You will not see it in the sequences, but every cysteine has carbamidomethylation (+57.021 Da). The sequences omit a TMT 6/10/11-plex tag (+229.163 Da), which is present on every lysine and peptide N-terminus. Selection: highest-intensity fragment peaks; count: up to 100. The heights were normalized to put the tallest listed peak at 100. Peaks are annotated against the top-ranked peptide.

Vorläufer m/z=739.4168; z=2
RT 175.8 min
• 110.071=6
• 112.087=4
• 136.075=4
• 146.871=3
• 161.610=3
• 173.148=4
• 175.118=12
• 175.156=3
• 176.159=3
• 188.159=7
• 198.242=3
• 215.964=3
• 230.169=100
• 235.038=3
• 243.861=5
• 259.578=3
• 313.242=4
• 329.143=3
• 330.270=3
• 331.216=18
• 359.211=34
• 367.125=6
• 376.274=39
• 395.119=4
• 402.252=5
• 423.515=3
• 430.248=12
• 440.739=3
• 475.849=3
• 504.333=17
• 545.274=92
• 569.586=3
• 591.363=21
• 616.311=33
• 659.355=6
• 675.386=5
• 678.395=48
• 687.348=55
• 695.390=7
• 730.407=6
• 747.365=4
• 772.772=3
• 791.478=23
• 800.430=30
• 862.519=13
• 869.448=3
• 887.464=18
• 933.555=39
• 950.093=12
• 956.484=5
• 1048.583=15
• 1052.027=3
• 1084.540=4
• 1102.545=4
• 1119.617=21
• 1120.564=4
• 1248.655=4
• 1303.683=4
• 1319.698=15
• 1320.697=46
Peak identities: 376.274 -> y1; 504.333 -> y2; 591.363 -> y3; 678.395 -> y4; 791.478 -> y5; 862.519 -> y6; 933.555 -> y7; 1048.583 -> y8; 1119.617 -> y9; 359.211 -> b1; 430.248 -> b2; 545.274 -> b3; 616.311 -> b4; 687.348 -> b5; 800.430 -> b6; 887.464 -> b7; 1102.545 -> b9; 869.448 -> b7-H2O; 956.484 -> b8-H2O; 1084.540 -> b9-H2O; 331.216 -> a1; 402.252 -> a2; 659.355 -> a5; 730.407 -> p-H2O(2+); 329.143 -> int(ADAA); 230.169 -> whole tag
Best match: EADAAISSQK
Confidence in the match: almost certain
Molecular formula: C57[13C]8H110N14[15N]2O22
Error: +0.1 ppm
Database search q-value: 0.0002
Species: Chlamydomonas reinhardtii
Precursor neutral mass: 1476.819 Da
Residues whose order the peaks leave open: none

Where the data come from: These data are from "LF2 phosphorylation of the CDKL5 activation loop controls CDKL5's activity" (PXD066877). The sample originates from Chlamydomonas reinhardtii. Conditions of this sample: method: TMT 6-plex, Q Exactive Plus. Digestion protease: trypsin. Peptide fragmentation: HCD.